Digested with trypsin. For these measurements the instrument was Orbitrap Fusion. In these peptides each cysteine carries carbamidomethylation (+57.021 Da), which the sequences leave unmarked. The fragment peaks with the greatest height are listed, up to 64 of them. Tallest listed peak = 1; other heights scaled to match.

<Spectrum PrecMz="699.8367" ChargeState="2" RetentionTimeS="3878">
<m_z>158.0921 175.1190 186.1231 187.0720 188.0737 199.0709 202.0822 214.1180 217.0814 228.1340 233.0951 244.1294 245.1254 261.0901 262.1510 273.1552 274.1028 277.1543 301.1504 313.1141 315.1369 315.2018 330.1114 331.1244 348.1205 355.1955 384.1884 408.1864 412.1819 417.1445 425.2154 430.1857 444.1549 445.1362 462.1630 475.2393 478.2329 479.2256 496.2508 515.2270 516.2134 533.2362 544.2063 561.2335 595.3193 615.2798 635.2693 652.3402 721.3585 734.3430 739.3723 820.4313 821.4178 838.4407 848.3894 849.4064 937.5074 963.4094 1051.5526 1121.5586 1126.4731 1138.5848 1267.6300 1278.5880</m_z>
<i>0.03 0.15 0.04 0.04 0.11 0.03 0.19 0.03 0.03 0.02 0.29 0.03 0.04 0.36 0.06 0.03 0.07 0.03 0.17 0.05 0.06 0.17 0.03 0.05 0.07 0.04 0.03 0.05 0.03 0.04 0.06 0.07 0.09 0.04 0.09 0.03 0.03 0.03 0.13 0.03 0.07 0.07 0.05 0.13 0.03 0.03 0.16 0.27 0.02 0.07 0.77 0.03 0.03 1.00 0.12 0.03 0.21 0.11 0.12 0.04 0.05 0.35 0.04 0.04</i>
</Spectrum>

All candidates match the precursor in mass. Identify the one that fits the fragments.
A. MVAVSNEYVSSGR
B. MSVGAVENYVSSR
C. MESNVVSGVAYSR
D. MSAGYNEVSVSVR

Candidate C. Totals of matched b and y ions: 2 for A, 3 for B, 16 for C and 2 for D.

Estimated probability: 99%
Peak identities: 175.1190 (y1), 262.1510 (y2), 425.2154 (y3), 496.2508 (y4), 595.3193 (y5), 652.3402 (y6), 739.3723 (y7), 838.4407 (y8), 937.5074 (y9), 1051.5526 (y10), 1138.5848 (y11), 1267.6300 (y12), 261.0901 (b2), 348.1205 (b3), 462.1630 (b4), 561.2335 (b5), 158.0921 (y1-NH3), 245.1254 (y2-NH3), 408.1864 (y3-NH3), 479.2256 (y4-NH3), 721.3585 (y7-H2O), 820.4313 (y8-H2O), 821.4178 (y8-NH3), 1121.5586 (y11-NH3), 330.1114 (b3-H2O), 444.1549 (b4-H2O), 445.1362 (b4-NH3), 544.2063 (b5-NH3), 233.0951 (a2), 533.2362 (a5), 186.1231 (NV-CO internal), 199.0709 (ES-H2O internal), 202.0822 (SN internal), 214.1180 (NV internal), 217.0814 (ES internal), 228.1340 (GVA internal), 244.1294 (VSG internal), 301.1504 (SNV internal), 313.1141 (ESN-H2O internal), 331.1244 (ESN internal)